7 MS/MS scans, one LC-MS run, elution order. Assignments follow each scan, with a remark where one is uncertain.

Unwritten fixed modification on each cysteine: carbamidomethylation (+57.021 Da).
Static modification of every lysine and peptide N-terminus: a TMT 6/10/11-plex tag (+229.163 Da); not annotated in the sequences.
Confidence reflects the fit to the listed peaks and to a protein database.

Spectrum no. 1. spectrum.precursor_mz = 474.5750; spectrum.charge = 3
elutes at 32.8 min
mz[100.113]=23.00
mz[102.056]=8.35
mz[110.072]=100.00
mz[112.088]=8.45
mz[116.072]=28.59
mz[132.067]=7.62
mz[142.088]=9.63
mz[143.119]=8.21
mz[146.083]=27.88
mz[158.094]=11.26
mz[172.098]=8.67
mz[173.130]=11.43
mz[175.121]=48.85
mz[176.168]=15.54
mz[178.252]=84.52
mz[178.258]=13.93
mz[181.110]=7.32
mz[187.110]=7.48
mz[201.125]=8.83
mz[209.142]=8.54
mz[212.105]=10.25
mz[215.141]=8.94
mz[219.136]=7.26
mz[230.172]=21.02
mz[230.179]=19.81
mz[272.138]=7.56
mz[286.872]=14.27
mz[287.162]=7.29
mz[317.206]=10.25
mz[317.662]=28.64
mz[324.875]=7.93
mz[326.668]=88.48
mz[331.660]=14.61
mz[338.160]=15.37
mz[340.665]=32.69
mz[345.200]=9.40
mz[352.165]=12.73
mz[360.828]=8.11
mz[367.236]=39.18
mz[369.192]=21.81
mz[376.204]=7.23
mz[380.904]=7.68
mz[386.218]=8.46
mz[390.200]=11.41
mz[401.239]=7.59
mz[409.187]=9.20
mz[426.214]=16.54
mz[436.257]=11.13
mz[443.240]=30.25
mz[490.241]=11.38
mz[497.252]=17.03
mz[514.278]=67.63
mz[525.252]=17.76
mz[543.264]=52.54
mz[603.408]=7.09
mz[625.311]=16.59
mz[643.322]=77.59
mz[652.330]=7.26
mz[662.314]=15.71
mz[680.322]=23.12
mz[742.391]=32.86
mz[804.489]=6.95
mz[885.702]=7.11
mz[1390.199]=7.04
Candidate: HCH(+15.99)VEAGPNR
Match probability: 65%
Next best: H(+15.99)CHVEAGPNR, probability 10%
The site of the modification is ambiguous.
Peak assignments (top candidate): [(102.056, "imm. E"), (110.072, "imm. H"), (112.088, "imm. R-NH3"), (158.094, "y1-NH3+"), (175.121, "y1+"), (212.105, "int PN"), (230.172, "tag ion"), (272.138, "y2-NH3+"), (331.660, "b3-H2O++"), (340.665, "b3++"), (367.236, "b1+"), (369.192, "y3-NH3+"), (386.218, "y3+"), (390.200, "b4++"), (426.214, "y4-NH3+"), (443.240, "y4+"), (490.241, "b6++"), (497.252, "y5-NH3+"), (514.278, "y5+"), (625.311, "y6-H2O+"), (643.322, "y6+"), (652.330, "a3+"), (662.314, "b3-H2O+"), (680.322, "b3+"), (742.391, "y7+")]

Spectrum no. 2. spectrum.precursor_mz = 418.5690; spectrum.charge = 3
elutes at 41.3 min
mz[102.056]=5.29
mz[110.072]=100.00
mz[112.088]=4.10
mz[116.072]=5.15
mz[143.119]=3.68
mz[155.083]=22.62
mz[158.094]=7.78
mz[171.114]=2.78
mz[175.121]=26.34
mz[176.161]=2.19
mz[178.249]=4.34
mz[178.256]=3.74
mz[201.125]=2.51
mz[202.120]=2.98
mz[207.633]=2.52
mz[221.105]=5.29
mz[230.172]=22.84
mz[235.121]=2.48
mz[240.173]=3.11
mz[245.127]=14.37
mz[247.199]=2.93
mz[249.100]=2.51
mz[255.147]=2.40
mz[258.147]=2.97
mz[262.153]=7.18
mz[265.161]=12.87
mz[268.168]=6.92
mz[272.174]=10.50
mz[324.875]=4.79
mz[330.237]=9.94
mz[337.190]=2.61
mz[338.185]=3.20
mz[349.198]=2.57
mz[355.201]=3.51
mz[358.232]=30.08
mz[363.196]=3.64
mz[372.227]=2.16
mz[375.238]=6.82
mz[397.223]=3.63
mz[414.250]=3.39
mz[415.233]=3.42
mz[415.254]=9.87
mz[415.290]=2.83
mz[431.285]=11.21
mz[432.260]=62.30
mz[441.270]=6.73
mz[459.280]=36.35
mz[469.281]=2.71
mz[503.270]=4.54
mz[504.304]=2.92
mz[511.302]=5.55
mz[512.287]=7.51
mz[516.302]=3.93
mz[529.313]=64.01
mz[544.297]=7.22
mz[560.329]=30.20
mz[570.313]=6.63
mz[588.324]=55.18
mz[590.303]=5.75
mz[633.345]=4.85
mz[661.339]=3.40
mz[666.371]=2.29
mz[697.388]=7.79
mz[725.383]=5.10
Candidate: QTEHPGISR
Match probability: 99%
Chemical formula: C50[13C]4H89N16[15N]O17; Bonds covered: 8 of 8; Organism: Desulfitobacterium hafniense
Peak assignments: [(102.056, "imm. E"), (110.072, "imm. H"), (112.088, "imm. R-NH3"), (143.119, "int GI-CO"), (155.083, "int PG"), (158.094, "y1-NH3+"), (171.114, "int GI"), (175.121, "y1+"), (201.125, "int IS"), (230.172, "tag ion"), (235.121, "int HP"), (245.127, "y2-NH3+"), (258.147, "int GIS"), (262.153, "y2+"), (265.161, "y5++"), (268.168, "int PGI"), (330.237, "a1+"), (355.201, "int PGIS"), (358.232, "b1+"), (363.196, "b4++"), (375.238, "y3+"), (414.250, "y4-H2O+"), (415.233, "y4-NH3+"), (431.285, "a2+"), (432.260, "y4+"), (441.270, "b2-H2O+"), (459.280, "b2+"), (511.302, "y5-H2O+"), (512.287, "y5-NH3+"), (529.313, "y5+"), (560.329, "a3+"), (570.313, "b3-H2O+"), (588.324, "b3+"), (666.371, "y6+"), (697.388, "a4+"), (725.383, "b4+")]

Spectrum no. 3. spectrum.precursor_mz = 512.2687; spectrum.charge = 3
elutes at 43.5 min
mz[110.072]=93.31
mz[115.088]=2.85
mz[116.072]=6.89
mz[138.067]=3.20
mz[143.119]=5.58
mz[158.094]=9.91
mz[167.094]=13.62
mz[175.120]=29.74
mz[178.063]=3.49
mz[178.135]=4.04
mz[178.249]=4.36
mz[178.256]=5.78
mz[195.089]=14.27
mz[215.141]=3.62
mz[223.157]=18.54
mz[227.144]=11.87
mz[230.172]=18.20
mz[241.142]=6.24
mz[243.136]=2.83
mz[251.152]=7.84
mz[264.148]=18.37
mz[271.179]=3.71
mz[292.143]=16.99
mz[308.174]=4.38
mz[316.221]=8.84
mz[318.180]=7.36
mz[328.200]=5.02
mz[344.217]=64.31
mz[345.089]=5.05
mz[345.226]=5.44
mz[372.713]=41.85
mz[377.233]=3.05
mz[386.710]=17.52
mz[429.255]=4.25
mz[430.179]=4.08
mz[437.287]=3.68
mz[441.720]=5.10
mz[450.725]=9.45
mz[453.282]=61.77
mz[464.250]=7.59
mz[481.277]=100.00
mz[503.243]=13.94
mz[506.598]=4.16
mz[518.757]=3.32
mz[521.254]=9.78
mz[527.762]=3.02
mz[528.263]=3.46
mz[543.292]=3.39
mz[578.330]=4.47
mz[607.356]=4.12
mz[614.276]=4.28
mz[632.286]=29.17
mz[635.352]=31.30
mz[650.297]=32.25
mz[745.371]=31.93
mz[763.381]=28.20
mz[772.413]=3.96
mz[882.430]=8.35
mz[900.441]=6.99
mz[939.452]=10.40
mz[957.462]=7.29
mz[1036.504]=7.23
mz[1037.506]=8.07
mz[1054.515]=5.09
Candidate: no reliable match

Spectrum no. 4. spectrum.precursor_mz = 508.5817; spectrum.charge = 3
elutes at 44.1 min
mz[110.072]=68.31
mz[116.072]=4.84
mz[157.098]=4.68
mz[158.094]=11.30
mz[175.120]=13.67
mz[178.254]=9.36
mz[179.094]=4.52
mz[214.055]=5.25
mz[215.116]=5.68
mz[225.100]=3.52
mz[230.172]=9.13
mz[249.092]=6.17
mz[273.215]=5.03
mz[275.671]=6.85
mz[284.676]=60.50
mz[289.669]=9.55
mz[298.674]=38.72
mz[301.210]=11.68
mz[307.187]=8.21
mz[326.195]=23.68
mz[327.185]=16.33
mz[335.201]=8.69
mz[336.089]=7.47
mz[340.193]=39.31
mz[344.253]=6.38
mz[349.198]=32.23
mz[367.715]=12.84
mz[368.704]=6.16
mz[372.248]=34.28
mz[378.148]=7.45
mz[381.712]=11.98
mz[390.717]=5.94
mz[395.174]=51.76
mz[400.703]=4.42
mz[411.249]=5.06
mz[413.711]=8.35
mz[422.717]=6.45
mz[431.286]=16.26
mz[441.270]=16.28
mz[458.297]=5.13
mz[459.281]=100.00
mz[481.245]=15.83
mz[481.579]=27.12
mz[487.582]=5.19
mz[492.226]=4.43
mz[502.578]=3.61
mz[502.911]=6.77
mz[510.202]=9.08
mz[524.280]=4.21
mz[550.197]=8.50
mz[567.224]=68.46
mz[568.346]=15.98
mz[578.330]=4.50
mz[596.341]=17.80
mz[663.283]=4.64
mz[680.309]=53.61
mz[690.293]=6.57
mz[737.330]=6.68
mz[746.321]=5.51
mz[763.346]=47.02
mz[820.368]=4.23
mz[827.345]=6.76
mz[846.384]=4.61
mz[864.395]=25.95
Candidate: AASHTM(+15.99)IGDM(+31.99)GR
Match probability: 90%
Chemical formula: C57[13C]4H103N18[15N]O22S2; Bonds covered: 10 of 11; Organism: Desulfitobacterium hafniense
Peak assignments: [(110.072, "imm. H"), (158.094, "y1-NH3+"), (175.120, "y1+"), (215.116, "y2-NH3+"), (225.100, "int SH"), (230.172, "tag ion"), (249.092, "int TM(+15.99)"), (273.215, "a1+"), (289.669, "b4-H2O++"), (298.674, "b4++"), (301.210, "b1+"), (336.089, "int GDM(+31.99)"), (340.193, "b5-H2O++"), (344.253, "a2+"), (349.198, "b5++"), (372.248, "b2+"), (378.148, "y3-NH3+"), (395.174, "y3+"), (413.711, "b6-H2O++"), (422.717, "b6++"), (431.286, "a3+"), (441.270, "b3-H2O+"), (459.281, "b3+"), (502.578, "prec-H2O+++"), (510.202, "y4+"), (550.197, "y5-NH3+"), (567.224, "y5+"), (568.346, "a4+"), (578.330, "b4-H2O+"), (596.341, "b4+"), (663.283, "y6-NH3+"), (680.309, "y6+"), (763.346, "y7-CH4SO+"), (827.345, "y7+"), (864.395, "y8-CH4SO+")]

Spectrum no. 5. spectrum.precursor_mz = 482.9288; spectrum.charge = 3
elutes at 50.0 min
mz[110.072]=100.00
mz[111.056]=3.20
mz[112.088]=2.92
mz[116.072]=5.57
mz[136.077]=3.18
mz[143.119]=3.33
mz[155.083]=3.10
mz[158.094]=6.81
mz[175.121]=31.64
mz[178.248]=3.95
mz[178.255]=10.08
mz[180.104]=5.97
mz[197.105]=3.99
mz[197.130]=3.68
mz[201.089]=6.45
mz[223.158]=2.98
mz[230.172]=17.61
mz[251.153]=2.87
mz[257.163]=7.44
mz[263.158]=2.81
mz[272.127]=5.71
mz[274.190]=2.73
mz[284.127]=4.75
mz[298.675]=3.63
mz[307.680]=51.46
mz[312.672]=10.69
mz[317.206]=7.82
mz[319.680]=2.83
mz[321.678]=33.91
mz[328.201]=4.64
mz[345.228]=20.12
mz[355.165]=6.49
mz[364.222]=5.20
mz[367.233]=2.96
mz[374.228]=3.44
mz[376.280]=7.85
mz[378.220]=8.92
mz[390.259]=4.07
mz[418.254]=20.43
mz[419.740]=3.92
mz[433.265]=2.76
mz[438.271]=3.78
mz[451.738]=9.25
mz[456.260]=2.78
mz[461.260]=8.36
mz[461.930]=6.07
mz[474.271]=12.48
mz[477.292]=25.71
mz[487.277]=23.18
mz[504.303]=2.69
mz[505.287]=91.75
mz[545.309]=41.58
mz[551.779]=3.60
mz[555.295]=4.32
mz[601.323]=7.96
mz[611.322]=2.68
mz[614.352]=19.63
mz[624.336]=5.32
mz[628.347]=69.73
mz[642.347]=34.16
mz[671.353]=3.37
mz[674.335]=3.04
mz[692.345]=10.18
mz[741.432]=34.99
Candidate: STSHLM(+15.99)AEAVR
Match probability: 99%
Chemical formula: C57[13C]4H104N17[15N]O20S; Bonds covered: 10 of 10; Organism: Desulfitobacterium hafniense
Peak assignments: [(110.072, "imm. H"), (112.088, "imm. R-NH3"), (158.094, "y1-NH3+"), (175.121, "y1+"), (201.089, "int AE"), (223.158, "int HL-CO"), (230.172, "tag ion"), (251.153, "int HL"), (257.163, "y2-NH3+"), (272.127, "int AEA"), (274.190, "y2+"), (312.672, "b4-H2O++"), (317.206, "b1+"), (321.678, "b4++"), (328.201, "y3-NH3+"), (345.228, "y3+"), (378.220, "b5++"), (390.259, "a2+"), (418.254, "b2+"), (451.738, "b6++"), (456.260, "y4-H2O+"), (474.271, "y4+"), (477.292, "a3+"), (487.277, "b3-H2O+"), (505.287, "b3+"), (545.309, "y5+"), (551.779, "b8++"), (614.352, "a4+"), (624.336, "b4-H2O+"), (628.347, "y6-CH4SO+"), (642.347, "b4+"), (674.335, "y6-H2O+"), (692.345, "y6+"), (741.432, "y7-CH4SO+")]

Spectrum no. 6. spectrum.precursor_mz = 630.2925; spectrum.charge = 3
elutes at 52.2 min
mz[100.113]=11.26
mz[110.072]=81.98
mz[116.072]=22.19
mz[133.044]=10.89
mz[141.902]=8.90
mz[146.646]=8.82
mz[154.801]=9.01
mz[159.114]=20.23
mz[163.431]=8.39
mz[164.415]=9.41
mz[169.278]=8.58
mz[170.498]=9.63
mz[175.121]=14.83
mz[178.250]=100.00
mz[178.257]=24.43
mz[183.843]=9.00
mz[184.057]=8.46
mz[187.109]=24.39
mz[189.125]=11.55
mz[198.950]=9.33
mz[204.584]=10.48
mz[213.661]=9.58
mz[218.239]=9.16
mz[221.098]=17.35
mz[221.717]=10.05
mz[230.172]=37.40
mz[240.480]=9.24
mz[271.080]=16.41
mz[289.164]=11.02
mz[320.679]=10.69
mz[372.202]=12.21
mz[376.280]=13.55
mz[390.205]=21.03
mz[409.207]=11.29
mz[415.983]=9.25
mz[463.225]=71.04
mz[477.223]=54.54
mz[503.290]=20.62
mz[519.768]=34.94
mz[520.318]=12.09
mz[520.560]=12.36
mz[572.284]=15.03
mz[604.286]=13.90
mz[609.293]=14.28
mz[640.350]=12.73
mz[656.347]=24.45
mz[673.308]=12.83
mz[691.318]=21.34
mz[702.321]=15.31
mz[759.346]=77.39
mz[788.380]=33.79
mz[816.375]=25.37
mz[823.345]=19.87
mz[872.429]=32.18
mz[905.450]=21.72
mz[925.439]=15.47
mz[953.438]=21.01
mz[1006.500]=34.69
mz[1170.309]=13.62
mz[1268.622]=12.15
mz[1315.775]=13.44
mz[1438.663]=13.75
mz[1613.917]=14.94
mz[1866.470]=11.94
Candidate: CLH(+15.99)CHIGSNEM(+15.99)NR
Match probability: 50%
Next best: CLHCH(+15.99)IGSNEM(+15.99)NR, probability 25%
The site of the modification is ambiguous.
Peak assignments (top candidate): [(110.072, "imm. H"), (133.044, "imm. C(cam)"), (175.121, "y1+"), (230.172, "tag ion"), (289.164, "y2+"), (372.202, "y3-CH4SO+"), (390.205, "b1+"), (477.223, "b5++"), (503.290, "b2+"), (656.347, "b3+"), (702.321, "y6-CH4SO+"), (759.346, "y7-CH4SO+"), (788.380, "a4+"), (816.375, "b4+"), (823.345, "y7+"), (872.429, "y8-CH4SO+"), (925.439, "a5+"), (953.438, "b5+")]

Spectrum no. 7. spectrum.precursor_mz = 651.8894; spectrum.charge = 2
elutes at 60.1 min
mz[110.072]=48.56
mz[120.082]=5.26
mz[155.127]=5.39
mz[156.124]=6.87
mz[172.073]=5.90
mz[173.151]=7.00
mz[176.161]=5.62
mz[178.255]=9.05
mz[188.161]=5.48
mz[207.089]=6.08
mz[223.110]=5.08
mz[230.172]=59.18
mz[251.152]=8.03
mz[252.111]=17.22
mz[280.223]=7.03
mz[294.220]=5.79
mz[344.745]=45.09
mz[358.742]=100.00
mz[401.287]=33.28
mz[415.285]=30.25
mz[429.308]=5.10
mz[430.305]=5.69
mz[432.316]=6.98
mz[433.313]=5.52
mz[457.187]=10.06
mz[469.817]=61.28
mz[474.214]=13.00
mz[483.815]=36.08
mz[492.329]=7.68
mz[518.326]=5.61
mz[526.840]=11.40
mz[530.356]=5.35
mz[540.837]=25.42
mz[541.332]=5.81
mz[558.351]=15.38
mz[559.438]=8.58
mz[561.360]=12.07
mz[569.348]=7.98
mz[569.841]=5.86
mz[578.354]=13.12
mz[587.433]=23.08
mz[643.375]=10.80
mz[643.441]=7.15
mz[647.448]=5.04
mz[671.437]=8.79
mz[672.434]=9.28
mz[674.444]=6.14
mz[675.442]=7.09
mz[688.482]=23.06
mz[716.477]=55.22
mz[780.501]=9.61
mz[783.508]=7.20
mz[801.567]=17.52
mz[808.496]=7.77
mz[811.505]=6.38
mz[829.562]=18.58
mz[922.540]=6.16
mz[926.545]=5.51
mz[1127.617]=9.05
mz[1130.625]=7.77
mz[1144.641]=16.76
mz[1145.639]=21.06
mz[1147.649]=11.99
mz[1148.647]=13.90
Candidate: KEIHNGF
Match probability: 98%
Chemical formula: C54[13C]8H97N13[15N]2O15; Bonds covered: 6 of 6; Organism: Desulfitobacterium hafniense
Peak assignments: [(110.072, "imm. H"), (120.082, "imm. F"), (223.110, "y2+"), (230.172, "tag ion"), (457.187, "y4-NH3+"), (474.214, "y4+"), (483.815, "b4++"), (540.837, "b5++"), (559.438, "a1+"), (569.348, "b6++"), (587.433, "b1+"), (643.375, "prec-NH3++"), (688.482, "a2+"), (716.477, "b2+"), (801.567, "a3+"), (829.562, "b3+")]

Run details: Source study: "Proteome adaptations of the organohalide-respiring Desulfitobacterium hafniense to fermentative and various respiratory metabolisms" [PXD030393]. Sample organism: Desulfitobacterium hafniense DCB-2. Experimental condition: strain: DCB-2; material: cells; extract: OFF-Gel peptide fraction; fraction: 09. For digestion, trypsin was used. For these measurements the instrument was Orbitrap Fusion Lumos and fragmentation was done by HCD.